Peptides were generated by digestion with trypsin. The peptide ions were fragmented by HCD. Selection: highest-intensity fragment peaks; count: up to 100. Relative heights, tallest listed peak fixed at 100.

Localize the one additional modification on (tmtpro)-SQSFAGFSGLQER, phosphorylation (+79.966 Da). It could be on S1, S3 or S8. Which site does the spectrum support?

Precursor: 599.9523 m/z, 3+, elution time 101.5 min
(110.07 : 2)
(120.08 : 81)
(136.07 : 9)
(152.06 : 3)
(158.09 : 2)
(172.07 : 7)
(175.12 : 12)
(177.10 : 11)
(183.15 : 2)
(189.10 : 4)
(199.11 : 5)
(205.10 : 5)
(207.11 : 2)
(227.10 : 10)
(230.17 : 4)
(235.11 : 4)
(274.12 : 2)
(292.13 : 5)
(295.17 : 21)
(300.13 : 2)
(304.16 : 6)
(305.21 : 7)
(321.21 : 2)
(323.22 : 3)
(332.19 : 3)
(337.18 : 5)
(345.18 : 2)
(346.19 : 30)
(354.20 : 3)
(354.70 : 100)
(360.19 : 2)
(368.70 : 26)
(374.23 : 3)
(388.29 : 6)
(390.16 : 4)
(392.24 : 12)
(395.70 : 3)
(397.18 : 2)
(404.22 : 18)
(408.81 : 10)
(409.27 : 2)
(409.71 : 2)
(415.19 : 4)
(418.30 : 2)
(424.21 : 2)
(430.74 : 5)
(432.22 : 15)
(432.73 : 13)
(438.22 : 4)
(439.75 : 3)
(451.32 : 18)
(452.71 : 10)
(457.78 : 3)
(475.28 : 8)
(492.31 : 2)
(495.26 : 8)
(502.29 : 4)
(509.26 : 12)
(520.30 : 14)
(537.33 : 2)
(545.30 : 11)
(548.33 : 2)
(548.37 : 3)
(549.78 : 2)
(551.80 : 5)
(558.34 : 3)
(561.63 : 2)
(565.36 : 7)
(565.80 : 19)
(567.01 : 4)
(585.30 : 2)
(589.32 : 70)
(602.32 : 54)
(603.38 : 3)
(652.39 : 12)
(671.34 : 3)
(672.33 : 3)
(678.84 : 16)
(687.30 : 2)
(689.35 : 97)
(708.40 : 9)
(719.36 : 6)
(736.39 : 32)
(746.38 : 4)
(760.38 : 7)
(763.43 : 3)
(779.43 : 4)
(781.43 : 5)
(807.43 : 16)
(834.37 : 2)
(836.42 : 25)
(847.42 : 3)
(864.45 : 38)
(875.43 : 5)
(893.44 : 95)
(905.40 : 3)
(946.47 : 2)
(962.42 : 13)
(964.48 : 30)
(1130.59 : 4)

The ions b1 at 392.24 and b2 at 520.30 fit S3 and not S1. Compatible with y6 at 689.35, y8 at 893.44 and y9 at 964.48: S3. Not compatible: S8. The site is S3, and the peptide is written (tmtpro)-SQS(ph)FAGFSGLQER.

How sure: secure
Peak labels:
mz,ion
175.12,y1
304.16,y2
432.22,y3
545.30,y4
602.32,y5
689.35,y6
345.18,y6^2
836.42,y7
893.44,y8
964.48,y9
392.24,b1
520.30,b2
687.30,b3
834.37,b4
905.40,b5
962.42,b6
158.09,y1-NH3
415.19,y3-NH3
585.30,y5-NH3
671.34,y6-H2O
672.33,y6-NH3
409.71,y7-H2O^2
875.43,y8-H2O
438.22,y8-H2O^2
946.47,y9-H2O
502.29,b2-H2O
589.32,b3-H3PO4
736.39,b4-H3PO4
807.43,b5-H3PO4
864.45,b6-H3PO4
492.31,a2
177.10,int(GF-CO)
205.10,int(GF)
207.11,int(FS-CO)
235.11,int(FS)
274.12,int(GFS-H2O)
292.13,int(GFS)
120.08,immonium F
305.21,cleaved tag